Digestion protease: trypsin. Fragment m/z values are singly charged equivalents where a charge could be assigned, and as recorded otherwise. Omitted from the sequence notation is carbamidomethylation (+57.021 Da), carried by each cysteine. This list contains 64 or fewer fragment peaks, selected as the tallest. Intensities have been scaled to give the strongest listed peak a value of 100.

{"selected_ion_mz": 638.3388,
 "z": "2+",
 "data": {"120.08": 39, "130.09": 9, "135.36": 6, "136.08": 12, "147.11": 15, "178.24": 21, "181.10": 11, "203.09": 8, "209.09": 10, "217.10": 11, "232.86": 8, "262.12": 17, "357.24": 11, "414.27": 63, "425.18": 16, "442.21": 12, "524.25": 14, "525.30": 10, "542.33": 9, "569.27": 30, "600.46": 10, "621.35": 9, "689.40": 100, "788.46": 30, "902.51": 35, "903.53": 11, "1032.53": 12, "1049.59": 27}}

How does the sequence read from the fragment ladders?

The precursor ion (m/z 638.3388, charge 2+) has a neutral mass of 1274.663 Da.

y series, C-terminal end first, starting from the mass of water plus a proton (19.018):
y1 147.11: +128.09 = K
y3 357.24: +210.13 = possibly L/I + P
y4 414.27: +57.03 = G
y5 542.33: +128.06 = Q
y6 689.40: +147.07 = F
y7 788.46: +99.06 = V
y8 902.51: +114.05 = N
y9 1049.59: +147.08 = F
Step from the final y ion to the whole peptide (MH+): 226.08 = possibly E + P

So far the sequence reads (226.08 Da)FNVFQG(210.13 Da)K, with masses in place of the unread parts.

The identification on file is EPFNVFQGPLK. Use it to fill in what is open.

226.08 = EP (calculated 226.095)
210.13 = PL (calculated 210.137)
Calculated mass 1274.666 Da; observed 1274.663 Da.

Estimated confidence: confident, 99%
Matched peaks: 120.08 is Imm-F; 130.09 is y1-NH3; 147.11 is y1; 209.09 is b2-H2O; 262.12 is int(FN); 357.24 is y3; 414.27 is y4; 525.30 is y9²⁺; 542.33 is y5; 569.27 is b5-H2O; 689.40 is y6; 788.46 is y7; 902.51 is y8; 1032.53 is y9-NH3; 1049.59 is y9